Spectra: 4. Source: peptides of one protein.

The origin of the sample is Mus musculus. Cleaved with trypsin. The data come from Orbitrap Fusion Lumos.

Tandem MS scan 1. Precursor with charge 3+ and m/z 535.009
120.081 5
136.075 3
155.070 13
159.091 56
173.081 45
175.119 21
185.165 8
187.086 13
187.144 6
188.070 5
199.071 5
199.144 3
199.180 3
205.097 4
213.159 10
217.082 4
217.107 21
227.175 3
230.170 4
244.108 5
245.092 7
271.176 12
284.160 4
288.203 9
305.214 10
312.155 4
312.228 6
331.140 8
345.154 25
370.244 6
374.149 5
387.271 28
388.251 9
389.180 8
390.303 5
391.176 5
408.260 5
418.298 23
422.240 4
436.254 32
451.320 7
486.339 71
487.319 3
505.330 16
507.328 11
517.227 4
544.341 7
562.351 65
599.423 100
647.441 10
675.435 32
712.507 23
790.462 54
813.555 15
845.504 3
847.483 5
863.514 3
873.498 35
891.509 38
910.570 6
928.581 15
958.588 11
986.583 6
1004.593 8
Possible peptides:
#1 (tmtpro)-LSGLDTLLVVIR	99%
Peak labels:
mz,ion
175.119,y1 +R
288.203,y2 +I
387.271,y3 +V
486.339,y4 +V
599.423,y5 +L
712.507,y6 +L
813.555,y7 +T
928.581,y8 +D
418.298,b1 +(tmtpro)-L
505.330,b2 +S
562.351,b3 +G
675.435,b4 +L
790.462,b5 +D
891.509,b6 +T
1004.593,b7 +L
271.176,y2-NH3
370.244,y3-NH3
910.570,y8-H2O
487.319,b2-H2O
544.341,b3-H2O
873.498,b6-H2O
986.583,b7-H2O
390.303,a1
647.441,a4
863.514,a6
185.165,internal-LV-CO
199.071,internal-DT-H2O
199.144,internal-VV
199.180,internal-LL-CO
213.159,internal-LV
217.082,internal-DT
227.175,internal-LL
312.228,internal-LVV
305.214,tag ion

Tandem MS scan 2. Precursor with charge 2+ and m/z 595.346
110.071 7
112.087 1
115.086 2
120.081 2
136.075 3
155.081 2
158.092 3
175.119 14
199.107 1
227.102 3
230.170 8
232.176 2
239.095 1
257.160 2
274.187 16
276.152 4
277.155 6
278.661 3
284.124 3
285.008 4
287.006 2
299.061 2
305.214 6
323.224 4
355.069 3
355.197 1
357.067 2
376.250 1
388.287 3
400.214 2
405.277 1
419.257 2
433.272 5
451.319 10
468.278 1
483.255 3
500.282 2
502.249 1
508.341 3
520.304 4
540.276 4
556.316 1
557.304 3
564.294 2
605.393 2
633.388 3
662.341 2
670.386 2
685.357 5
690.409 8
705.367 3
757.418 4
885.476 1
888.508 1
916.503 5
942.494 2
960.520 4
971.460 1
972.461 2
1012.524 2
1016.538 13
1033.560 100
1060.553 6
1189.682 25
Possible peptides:
#1 (tmtpro)-QSLGPEVR	99%
Peak labels:
mz,ion
175.119,y1 +R
274.187,y2 +V
500.282,y4 +PE
557.304,y5 +G
670.386,y6 +L
757.418,y7 +S
433.272,b1 +(tmtpro)-Q
520.304,b2 +S
633.388,b3 +L
690.409,b4 +G
916.503,b6 +PE
158.092,y1-NH3
257.160,y2-NH3
483.255,y4-NH3
540.276,y5-NH3
405.277,a1
605.393,a3
888.508,a6
1189.682,p
284.124,internal-GPE
355.197,internal-SLGP
112.087,Imm-R-NH3
305.214,tag ion

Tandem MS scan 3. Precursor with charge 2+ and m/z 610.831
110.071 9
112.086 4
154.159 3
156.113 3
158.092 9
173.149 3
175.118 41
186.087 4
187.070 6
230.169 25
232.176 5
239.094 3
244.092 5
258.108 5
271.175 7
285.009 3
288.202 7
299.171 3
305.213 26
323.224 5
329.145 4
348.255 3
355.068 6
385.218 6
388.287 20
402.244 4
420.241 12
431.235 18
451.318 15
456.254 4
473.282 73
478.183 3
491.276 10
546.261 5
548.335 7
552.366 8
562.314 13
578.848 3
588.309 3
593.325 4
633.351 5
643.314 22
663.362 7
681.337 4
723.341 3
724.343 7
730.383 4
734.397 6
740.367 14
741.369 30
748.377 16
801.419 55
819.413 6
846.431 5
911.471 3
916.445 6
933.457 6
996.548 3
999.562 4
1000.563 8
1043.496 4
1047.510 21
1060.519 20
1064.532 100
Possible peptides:
#1 (tmtpro)-DAAADANLR	99%
Peak labels:
mz,ion
175.118,y1 +R
288.202,y2 +L
402.244,y3 +N
473.282,y4 +A
588.309,y5 +D
730.383,y7 +AA
801.419,y8 +A
420.241,b1 +(tmtpro)-D
491.276,b2 +A
562.314,b3 +A
633.351,b4 +A
748.377,b5 +D
819.413,b6 +A
933.457,b7 +N
158.092,y1-NH3
271.175,y2-NH3
385.218,y3-NH3
456.254,y4-NH3
258.108,internal-AAD
299.171,internal-ANL
329.145,internal-AAAD
112.086,Imm-R-NH3
305.213,tag ion

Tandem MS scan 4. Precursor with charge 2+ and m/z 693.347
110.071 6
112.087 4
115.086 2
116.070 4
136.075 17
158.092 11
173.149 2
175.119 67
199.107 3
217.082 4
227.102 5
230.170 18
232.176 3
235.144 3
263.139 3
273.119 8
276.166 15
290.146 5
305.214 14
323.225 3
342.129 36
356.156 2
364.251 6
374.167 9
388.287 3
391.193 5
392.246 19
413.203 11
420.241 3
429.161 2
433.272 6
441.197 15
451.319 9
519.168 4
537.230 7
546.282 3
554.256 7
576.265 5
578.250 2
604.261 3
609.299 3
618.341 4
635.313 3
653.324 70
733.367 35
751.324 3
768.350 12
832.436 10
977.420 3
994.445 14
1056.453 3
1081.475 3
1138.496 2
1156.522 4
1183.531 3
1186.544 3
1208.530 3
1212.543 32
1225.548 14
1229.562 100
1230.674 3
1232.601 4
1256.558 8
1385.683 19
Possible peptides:
#1 (tmtpro)-SPEDVYTDR	99%
Peak labels:
mz,ion
175.119,y1 +R
290.146,y2 +D
391.193,y3 +T
554.256,y4 +Y
653.324,y5 +V
768.350,y6 +D
994.445,y8 +PE
392.246,b1 +(tmtpro)-S
618.341,b3 +PE
733.367,b4 +D
832.436,b5 +V
158.092,y1-NH3
273.119,y2-NH3
374.167,y3-NH3
537.230,y4-NH3
635.313,y5-H2O
751.324,y6-NH3
977.420,y8-NH3
364.251,a1
1385.683,p
199.107,internal-PE-CO
217.082,internal-TD
227.102,internal-PE
235.144,internal-VY-CO
263.139,internal-VY
342.129,internal-PED
441.197,internal-PEDV
604.261,internal-PEDVY
112.087,Imm-R-NH3
136.075,Imm-Y
305.214,tag ion

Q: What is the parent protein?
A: HEAT repeat-containing protein 5A (Heatr5a, Q5PRF0).